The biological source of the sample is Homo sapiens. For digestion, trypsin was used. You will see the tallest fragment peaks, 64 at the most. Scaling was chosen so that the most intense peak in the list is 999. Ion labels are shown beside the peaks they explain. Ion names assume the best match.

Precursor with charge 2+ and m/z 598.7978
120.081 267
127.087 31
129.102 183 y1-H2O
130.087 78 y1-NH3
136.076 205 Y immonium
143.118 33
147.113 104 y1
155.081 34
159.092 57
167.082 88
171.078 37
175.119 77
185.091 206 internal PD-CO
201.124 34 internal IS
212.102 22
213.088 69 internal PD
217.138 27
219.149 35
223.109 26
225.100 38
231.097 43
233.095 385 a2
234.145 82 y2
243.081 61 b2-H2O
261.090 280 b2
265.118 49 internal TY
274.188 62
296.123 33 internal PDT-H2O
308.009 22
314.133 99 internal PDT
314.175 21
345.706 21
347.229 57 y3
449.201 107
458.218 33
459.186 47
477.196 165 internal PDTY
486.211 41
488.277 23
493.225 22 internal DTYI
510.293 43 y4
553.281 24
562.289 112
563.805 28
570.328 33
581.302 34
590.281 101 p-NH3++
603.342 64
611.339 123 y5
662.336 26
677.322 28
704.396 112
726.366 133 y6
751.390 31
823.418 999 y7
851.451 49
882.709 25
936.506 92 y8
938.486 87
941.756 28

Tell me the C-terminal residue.
Lysine, written K.

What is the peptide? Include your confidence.
EMLPDTYISK
Match probability: 99%

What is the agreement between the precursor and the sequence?
Calculated m/z: 598.7970; error: +1.3 ppm.

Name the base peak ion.
The ion y7 accounts for m/z 823.418: the last 7 residues (PDTYISK), charge 1+.

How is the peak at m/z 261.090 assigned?
The ion b2 accounts for m/z 261.090: the first 2 residues (EM), charge 1+.